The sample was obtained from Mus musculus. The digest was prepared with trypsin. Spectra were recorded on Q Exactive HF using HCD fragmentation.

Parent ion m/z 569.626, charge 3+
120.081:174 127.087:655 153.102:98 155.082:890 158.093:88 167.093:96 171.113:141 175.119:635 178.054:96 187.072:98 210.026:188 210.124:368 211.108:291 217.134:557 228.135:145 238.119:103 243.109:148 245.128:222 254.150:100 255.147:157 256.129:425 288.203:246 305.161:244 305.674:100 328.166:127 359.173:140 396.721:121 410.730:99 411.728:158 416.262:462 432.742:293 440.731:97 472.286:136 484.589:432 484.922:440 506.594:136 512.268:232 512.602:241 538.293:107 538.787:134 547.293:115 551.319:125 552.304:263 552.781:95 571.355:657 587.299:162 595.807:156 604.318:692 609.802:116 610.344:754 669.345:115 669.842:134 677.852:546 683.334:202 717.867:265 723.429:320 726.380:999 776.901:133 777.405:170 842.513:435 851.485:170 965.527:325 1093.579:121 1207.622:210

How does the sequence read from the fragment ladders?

Since the precursor at m/z 569.626 has charge 3+, its neutral mass is 1705.856 Da.

Stepping through the y ions from the C-terminus, beginning from water plus a proton (19.018):
y1 175.119: +156.101 = R
y2 288.203: +113.084 = L/I
y3 416.262: +128.059 = Q
y4 610.344: +194.082 = H(+57.02)
y5 723.429: +113.085 = L/I
y6 851.485: +128.056 = Q
y7 965.527: +114.042 = N
y8 1093.579: +128.052 = Q
y9 1207.622: +114.043 = N
The whole peptide (MH+) lies 499.24 above the last y ion, matching a stretch that the mass alone does not identify

b-ion ladder, read starting at the N-terminus, from a single proton (1.007):
b2 155.082: +154.075 = maybe G + P; order not shown
b3 256.129: +101.047 = T

Given the precursor mass, the b ion at 256.129 and the y ion at 1207.622 break bonds that are 244.12 apart: maybe F + P, or L/I + M; order not shown

These singly charged ions give only part of the sequence: [154.075]T[244.12]NQNQLH(+57.02)QLR. I and L are not distinguished.

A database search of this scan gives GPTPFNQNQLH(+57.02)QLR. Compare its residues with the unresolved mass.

The gap of 154.075 is GP, calculated 154.074.
The gap of 244.12 is PF, calculated 244.121.
Calculated mass 1705.865 Da; observed 1705.856 Da.

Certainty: 90%
Fragment annotation: y(1) = 175.119; y(2) = 288.203; y(3) = 416.262; y(4) = 610.344; y(4)++ = 305.674; y(5) = 723.429; y(6) = 851.485; y(7) = 965.527; y(8) = 1093.579; y(8)++ = 547.293; y(9) = 1207.622; y(9)++ = 604.318; y(10)++ = 677.852; y(11)++ = 726.380; y(11)+++ = 484.589; y(12)++ = 776.901; b(2) = 155.082; b(3) = 256.129; y(1)-NH3 = 158.093; y(8)-NH3++ = 538.787; y(9)-NH3++ = 595.807; y(10)-NH3++ = 669.345; y(11)-NH3++ = 717.867; b(3)-H2O = 238.119; a(2) = 127.087; a(3) = 228.135; int PF-CO = 217.134; int NQ = 243.109; int PF = 245.128; int PFN = 359.173; imm F = 120.081; y(11)+++ M+1 = 484.922; y(10)-NH3++ M+1 = 669.842; y(12)++ M+1 = 777.405